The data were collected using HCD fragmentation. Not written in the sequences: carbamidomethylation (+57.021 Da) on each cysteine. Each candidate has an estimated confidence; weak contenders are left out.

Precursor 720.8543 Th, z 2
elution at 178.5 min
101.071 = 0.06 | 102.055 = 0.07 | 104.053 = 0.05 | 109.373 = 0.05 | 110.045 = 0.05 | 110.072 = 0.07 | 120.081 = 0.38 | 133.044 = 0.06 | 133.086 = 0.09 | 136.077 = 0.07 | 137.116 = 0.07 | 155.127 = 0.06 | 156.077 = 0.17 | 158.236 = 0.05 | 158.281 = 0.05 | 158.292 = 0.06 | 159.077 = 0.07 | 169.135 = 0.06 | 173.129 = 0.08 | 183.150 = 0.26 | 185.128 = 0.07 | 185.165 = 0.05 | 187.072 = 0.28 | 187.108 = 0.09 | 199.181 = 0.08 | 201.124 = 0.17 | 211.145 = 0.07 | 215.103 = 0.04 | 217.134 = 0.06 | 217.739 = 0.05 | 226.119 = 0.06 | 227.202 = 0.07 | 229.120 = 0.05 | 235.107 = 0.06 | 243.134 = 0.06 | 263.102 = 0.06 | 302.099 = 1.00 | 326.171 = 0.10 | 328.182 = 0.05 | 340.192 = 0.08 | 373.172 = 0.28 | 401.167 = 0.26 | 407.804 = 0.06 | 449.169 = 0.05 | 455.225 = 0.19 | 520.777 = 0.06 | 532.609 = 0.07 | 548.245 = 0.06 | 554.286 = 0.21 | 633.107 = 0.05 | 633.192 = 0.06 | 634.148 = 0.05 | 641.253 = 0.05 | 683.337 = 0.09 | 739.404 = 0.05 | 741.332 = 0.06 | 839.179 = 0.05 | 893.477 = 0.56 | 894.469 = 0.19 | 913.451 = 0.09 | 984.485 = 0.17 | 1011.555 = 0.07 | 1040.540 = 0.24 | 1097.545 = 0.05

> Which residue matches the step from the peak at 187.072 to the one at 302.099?
gap=115.027; residue=aspartate (D); residue mass=115.027

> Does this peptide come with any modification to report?
Modifications to report: none.

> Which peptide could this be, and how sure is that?
DADVFPIEVDLAH
Certainty: 99%

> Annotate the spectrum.
y_1+ 156.077; y_4+ 455.225; y_5+ 554.286; y_6+ 683.337; y_8+ 893.477; y_9+ 1040.540; y_9++ 520.777; b_2+ 187.072; b_3+ 302.099; b_4+ 401.167; b_5+ 548.245; a_2+ 159.077; a_4+ 373.172; PI-CO internal 183.150; LA internal 185.128; DV-CO internal 187.108; EV-CO internal 201.124; PI internal 211.145; DV internal 215.103; EV internal 229.120; IE internal 243.134; Imm-E 102.055; Imm-H 110.072; Imm-F 120.081

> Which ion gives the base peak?
m/z 302.099 is assigned as b_3+, that is, the first 3 residues (DAD), charge 1+.

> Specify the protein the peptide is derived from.
PRKCA-binding protein (PICK1, Q9NRD5), residues 354 to 366.

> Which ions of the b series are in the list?
b2, b3, b4 and b5.

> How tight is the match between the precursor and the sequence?
The theoretical value, m/z 720.8539, yields a relative error of +0.5 ppm.